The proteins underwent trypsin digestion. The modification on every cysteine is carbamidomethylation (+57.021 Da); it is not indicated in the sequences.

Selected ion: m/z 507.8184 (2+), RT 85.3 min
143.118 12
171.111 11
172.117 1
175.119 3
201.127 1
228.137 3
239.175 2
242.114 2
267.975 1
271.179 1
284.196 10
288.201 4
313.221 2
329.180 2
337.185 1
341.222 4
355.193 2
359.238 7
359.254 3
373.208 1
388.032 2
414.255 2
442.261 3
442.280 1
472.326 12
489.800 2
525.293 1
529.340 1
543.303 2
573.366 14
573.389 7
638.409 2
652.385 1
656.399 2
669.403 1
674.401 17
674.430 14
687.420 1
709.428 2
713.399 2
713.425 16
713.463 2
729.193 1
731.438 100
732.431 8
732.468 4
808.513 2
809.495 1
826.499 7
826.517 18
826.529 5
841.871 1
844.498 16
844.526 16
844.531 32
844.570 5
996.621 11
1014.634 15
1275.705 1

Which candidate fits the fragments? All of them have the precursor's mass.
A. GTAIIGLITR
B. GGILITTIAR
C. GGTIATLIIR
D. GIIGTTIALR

(D)

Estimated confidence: near certain
Identified fragments: {"y1+": 175.12, "y2+": 288.20, "y3+": 359.24, "y4+": 472.33, "y5+": 573.37, "y6+": 674.43, "y7+": 731.44, "y8+": 844.53, "b2+": 171.11, "b3+": 284.20, "b4+": 341.22, "b5+": 442.26, "b6+": 543.30, "b7+": 656.40, "y2-NH3+": 271.18, "y7-H2O+": 713.43, "y8-H2O+": 826.52, "y8-NH3++": 414.26, "b6-H2O+": 525.29, "b8-H2O+": 709.43, "a2+": 143.12, "a4+": 313.22, "prec+": 1014.63, "IGTT internal": 373.21}